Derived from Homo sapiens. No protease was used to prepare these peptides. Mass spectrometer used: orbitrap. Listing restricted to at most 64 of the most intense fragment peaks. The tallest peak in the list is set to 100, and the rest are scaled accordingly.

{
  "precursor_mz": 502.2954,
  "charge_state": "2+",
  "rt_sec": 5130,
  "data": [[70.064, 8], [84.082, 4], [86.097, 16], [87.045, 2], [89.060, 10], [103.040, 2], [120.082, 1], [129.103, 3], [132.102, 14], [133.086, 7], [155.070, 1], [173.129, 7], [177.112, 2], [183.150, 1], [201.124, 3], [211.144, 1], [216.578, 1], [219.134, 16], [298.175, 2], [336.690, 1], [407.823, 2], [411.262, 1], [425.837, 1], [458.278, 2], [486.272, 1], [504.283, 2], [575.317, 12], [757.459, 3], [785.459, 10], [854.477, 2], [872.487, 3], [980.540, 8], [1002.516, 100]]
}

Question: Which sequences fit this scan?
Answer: KLFDAPLSI
Confidence: very high
Runners-up: none in contention

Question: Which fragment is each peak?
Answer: {"y2": 219.134, "immonium L/I": 86.097, "y1": 132.102, "b5": 575.317, "b7": 785.459, "immonium P": 70.064, "immonium K-NH3": 84.082, "a7": 757.459, "b8": 872.487, "y2-H2O": 201.124, "internal PLS": 298.175, "b8-H2O": 854.477, "b4": 504.283, "y4-H2O": 411.262, "immonium F": 120.082, "b4-H2O": 486.272, "b6++": 336.690}